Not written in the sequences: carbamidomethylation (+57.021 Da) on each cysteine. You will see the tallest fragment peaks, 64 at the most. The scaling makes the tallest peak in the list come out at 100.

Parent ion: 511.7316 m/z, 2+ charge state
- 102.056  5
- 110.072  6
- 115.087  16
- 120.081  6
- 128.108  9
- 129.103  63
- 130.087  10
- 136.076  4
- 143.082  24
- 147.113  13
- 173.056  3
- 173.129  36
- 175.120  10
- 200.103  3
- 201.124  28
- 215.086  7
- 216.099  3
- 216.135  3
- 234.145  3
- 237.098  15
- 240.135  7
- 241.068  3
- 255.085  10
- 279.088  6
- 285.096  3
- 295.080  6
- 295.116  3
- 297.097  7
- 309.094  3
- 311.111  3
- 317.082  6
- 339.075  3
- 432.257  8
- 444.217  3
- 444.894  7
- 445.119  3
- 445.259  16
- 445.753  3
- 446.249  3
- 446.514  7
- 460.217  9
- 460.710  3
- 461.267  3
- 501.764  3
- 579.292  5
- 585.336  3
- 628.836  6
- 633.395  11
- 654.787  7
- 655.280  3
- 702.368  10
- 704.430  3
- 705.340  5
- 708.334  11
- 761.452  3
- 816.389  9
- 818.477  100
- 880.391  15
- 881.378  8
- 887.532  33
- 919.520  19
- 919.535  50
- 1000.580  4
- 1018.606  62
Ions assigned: 175.120 is y1, 432.257 is y4, 579.292 is y5, 708.334 is y6, 880.391 is y8, 143.082 is b2, 200.103 is b3, 816.389 is y8-CH4SO, 115.087 is a2, 102.056 is E immonium
Proposed peptide: AAGDEM[+15.9949]GTVR (high)
Modified residues: oxidation on M6 | Calculated monoisotopic mass: 1021.4499 Da | Error: -1.2 ppm | Intensity explained: 14% | Backbone bonds with an ion: 6 of 9 | Order taken from the database: G7-V9

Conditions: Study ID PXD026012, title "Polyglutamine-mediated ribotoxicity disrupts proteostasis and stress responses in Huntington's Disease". The study covers Homo sapiens and Mus musculus. Experimental condition: method: HCD, Orbitrap MS/MS peak list (MaxQuant). The proteins were cleaved with trypsin. Fragment peaks have been charge-reduced to 1+ wherever their charge could be determined.